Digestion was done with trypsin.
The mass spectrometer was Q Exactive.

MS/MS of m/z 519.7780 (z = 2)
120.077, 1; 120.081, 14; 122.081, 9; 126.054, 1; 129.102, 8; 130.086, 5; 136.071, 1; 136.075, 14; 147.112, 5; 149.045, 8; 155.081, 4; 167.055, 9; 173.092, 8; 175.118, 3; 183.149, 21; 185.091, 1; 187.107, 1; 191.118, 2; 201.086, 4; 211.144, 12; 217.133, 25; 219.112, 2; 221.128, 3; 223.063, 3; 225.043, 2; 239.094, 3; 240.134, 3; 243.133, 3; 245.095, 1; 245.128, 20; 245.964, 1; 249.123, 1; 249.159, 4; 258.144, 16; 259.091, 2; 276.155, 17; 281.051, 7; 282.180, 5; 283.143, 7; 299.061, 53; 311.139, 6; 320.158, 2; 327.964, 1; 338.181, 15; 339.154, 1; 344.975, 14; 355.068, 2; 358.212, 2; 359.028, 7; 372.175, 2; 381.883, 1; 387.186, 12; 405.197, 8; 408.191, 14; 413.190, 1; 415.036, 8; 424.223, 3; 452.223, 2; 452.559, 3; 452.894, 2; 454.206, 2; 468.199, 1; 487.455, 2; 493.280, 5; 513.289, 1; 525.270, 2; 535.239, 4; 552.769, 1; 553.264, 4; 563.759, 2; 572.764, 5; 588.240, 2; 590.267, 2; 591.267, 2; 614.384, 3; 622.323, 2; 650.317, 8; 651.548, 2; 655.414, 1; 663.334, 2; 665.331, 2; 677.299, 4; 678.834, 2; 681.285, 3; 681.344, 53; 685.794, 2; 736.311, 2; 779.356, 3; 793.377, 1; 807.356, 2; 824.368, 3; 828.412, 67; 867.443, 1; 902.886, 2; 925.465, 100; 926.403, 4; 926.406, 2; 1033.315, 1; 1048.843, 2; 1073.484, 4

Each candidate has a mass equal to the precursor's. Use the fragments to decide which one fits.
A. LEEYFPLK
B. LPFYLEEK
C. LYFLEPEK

The answer is B.

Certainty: 0.99
Peak assignments:
Imm-F	120.081
y1-H2O	129.102
y1-NH3	130.086
Imm-Y	136.075
y1	147.112
a2	183.149
b2	211.144
internal-PF-CO	217.133
internal-LE	243.133
internal-PF	245.128
y2-H2O	258.144
internal-EE	259.091
y2	276.155
internal-FY-CO	283.143
internal-FY	311.139
b3	358.212
internal-LEE	372.175
y3-H2O	387.186
y3	405.197
internal-PFY	408.191
internal-FYL	424.223
internal-YLEE	535.239
internal-FYLE	553.264
internal-PFYLE	650.317
y5-H2O	663.334
y5	681.344
internal-PFYLEE	779.356
y6	828.412
y7	925.465